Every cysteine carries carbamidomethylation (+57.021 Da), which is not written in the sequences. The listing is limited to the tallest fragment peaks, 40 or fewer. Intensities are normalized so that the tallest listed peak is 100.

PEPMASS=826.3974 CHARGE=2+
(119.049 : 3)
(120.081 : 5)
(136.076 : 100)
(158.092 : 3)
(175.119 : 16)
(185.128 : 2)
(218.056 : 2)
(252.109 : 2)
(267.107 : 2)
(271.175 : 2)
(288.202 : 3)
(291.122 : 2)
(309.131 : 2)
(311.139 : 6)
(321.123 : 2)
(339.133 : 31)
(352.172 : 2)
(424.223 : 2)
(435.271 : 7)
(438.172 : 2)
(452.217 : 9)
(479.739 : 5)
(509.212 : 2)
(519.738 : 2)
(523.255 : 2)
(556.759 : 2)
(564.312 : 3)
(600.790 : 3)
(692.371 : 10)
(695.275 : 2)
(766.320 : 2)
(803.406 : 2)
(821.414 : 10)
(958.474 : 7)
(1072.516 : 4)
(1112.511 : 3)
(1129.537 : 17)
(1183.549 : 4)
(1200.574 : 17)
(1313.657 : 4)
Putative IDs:
- [Formyl]-FYLAGNHEQEFLR | probable, 90%
Mods: formylation on the N-terminus
Formula: C76H106N20O22
Calculated mass: 1650.7791 Da
Intensity explained: 95%
Backbone bonds with an ion: 11 of 12
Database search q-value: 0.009
Stretches of unproven order: F1-Y2
Peak labels: 175.119 = y1; 288.202 = y2; 435.271 = y3; 564.312 = y4; 692.371 = y5; 821.414 = y6; 958.474 = y7; 479.739 = y7++; 1072.516 = y8; 1129.537 = y9; 1200.574 = y10; 600.790 = y10++; 1313.657 = y11; 339.133 = b2; 452.217 = b3; 523.255 = b4; 158.092 = y1-NH3; 271.175 = y2-NH3; 803.406 = y6-H2O; 1112.511 = y9-NH3; 556.759 = y9-NH3++; 1183.549 = y10-NH3; 321.123 = b2-H2O; 311.139 = a2; 424.223 = a3; 185.128 = int(LA); 252.109 = int(NH); 267.107 = int(HE); 309.131 = int(GNH); 438.172 = int(GNHE); 509.212 = int(NHEQ); 120.081 = Imm-F; 136.076 = Imm-Y

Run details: Proteolysis: trypsin. Peptides were fragmented with HCD.